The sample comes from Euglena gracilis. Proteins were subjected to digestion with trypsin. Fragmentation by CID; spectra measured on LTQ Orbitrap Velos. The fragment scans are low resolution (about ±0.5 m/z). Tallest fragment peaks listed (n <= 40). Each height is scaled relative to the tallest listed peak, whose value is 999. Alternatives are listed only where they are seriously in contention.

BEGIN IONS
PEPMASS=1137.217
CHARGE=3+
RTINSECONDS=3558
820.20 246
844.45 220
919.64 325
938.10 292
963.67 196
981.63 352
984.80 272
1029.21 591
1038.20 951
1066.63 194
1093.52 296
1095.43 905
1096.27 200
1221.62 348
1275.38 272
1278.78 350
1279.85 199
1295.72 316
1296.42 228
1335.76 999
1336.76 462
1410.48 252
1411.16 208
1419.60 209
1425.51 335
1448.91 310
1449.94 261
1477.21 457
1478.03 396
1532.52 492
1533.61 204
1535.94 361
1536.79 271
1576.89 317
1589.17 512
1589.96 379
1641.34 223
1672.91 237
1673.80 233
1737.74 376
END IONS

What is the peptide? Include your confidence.
KEAESC(+57.02)DC(+57.02)LQGFQIAHSLGGGTGSGMGTLLISK, confident, 99%

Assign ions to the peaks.
919.64 -> y_9, 1278.78 -> y_14, 1335.76 -> y_15, 1448.91 -> y_16, 1535.94 -> y_17, 1672.91 -> y_18, 1295.72 -> y_26++, 1576.89 -> y_31++, 1641.34 -> y_32++, 1093.52 -> b_9, 1221.62 -> b_10, 1737.74 -> b_15, 938.10 -> b_16++, 981.63 -> b_17++, 1038.20 -> b_18++, 1419.60 -> b_28++, 1532.52 -> b_30++, 1589.17 -> b_31++, 1029.21 -> b_18-H2O++, 1410.48 -> b_28-H2O++, 1066.63 -> b_19++ or y_22++, 1095.43 -> y_23++ or b_20++, 1279.85 -> y_14 iso1, 1336.76 -> y_15 iso1, 1449.94 -> y_16 iso1, 1536.79 -> y_17 iso1, 1673.80 -> y_18 iso1

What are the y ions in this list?
y9, y14, y15, y16, y17, y18, y26, y31 and y32.